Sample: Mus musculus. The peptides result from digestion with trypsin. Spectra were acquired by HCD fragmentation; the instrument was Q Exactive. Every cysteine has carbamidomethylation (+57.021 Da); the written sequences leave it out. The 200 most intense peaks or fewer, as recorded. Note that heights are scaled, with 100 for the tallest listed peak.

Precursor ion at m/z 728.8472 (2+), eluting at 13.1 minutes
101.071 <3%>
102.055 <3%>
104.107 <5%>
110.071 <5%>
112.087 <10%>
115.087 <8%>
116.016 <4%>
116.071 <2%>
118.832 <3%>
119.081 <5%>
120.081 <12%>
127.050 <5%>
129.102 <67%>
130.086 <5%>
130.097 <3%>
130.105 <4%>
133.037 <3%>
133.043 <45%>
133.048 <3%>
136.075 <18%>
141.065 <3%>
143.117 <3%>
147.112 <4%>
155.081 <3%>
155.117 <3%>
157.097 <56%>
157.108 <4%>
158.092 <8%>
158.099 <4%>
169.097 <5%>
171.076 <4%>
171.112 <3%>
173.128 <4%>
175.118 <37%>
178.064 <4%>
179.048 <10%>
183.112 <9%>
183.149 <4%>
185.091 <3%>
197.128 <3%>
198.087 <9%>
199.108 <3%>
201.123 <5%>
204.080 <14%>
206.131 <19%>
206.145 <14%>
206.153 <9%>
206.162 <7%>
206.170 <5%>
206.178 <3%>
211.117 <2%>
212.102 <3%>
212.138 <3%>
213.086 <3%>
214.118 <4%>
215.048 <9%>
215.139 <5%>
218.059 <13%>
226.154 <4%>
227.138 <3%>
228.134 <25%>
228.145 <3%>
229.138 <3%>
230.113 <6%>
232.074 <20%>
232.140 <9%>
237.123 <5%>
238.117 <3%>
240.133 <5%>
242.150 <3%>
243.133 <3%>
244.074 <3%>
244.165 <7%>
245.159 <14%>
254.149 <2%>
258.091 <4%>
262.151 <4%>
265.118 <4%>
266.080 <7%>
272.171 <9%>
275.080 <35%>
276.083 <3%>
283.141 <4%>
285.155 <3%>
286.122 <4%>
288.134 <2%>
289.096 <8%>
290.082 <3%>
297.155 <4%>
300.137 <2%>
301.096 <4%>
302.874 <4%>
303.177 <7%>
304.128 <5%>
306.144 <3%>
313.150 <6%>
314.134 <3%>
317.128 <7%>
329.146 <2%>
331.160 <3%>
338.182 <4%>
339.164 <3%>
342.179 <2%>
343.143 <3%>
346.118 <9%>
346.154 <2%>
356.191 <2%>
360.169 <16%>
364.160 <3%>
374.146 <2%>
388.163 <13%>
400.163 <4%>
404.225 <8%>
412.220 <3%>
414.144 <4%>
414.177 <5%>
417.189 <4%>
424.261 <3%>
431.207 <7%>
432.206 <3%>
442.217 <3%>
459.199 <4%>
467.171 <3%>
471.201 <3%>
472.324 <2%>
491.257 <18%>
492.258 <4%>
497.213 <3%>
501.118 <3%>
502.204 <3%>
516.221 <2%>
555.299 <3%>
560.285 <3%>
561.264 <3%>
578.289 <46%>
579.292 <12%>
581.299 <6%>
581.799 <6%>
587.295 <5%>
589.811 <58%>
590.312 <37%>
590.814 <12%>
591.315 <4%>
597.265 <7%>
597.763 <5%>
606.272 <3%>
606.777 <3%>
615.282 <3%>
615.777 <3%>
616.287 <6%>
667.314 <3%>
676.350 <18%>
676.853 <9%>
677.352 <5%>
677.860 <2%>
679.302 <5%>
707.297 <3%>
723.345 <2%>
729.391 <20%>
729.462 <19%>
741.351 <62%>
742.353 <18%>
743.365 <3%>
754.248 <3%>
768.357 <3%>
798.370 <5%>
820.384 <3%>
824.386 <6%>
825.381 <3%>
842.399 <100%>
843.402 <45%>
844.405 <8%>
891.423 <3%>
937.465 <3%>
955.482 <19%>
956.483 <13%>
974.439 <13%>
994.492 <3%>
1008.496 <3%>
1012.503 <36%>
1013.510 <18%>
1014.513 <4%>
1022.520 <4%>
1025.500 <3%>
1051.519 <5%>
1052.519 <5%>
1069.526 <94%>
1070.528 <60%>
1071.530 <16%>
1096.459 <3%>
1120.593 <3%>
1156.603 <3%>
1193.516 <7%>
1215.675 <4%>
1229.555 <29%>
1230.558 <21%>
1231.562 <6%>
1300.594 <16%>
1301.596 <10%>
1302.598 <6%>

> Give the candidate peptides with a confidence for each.
GVACGGLTYSSTAGR, almost certain

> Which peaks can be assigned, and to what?
175.12,y1
232.14,y2
303.18,y3
404.23,y4
491.26,y5
578.29,y6
741.35,y7
842.40,y8
955.48,y9
1012.50,y10
1069.53,y11
1229.56,y12
1300.59,y13
157.10,b2
228.13,b3
388.16,b4
502.20,b6
157.11,y1-18
158.09,y1-17
561.26,y6-17
723.35,y7-18
824.39,y8-18
937.47,y9-18
994.49,y10-18
1051.52,y11-18
606.27,y12-18^2
129.10,a2
360.17,a4
143.12,int. VA-28
171.11,int. VA
197.13,int. LT-18
204.08,int. AC-28
212.10,int. TAG-18
215.14,int. LT
218.06,int. CG
230.11,int. TAG
232.07,int. AC
237.12,int. TY-28
265.12,int. TY
275.08,int. CGG
289.10,int. ACG
346.12,int. ACGG
112.09,R-17 immonium
133.04,C(cam) immonium
136.08,Y immonium
130.11,a2 isotope
158.10,b2 isotope
229.14,b3 isotope
276.08,int. CGG isotope
492.26,y5 isotope
579.29,y6 isotope
606.78,y12-18^2 isotope
742.35,y7 isotope
843.40,y8 isotope
844.41,y8 2nd isotope
956.48,y9 isotope
1013.51,y10 isotope
1014.51,y10 2nd isotope
1052.52,y11-18 isotope
1070.53,y11 isotope
1071.53,y11 2nd isotope
1230.56,y12 isotope
1231.56,y12 2nd isotope
1301.60,y13 isotope
1302.60,y13 2nd isotope